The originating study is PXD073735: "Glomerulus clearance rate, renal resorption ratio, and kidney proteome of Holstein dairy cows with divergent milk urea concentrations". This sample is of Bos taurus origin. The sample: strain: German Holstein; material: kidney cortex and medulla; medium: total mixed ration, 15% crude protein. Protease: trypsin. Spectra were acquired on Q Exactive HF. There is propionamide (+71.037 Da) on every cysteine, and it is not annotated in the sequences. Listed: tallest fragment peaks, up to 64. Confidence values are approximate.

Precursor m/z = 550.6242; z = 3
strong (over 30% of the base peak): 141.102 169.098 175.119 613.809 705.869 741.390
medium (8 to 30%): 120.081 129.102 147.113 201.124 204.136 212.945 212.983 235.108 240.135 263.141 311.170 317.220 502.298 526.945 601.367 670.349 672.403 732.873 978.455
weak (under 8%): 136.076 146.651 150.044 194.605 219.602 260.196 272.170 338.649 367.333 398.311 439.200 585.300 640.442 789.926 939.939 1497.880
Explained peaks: no assignments
Candidate sequences: no peptide assigned
Measured neutral mass: 1648.851 Da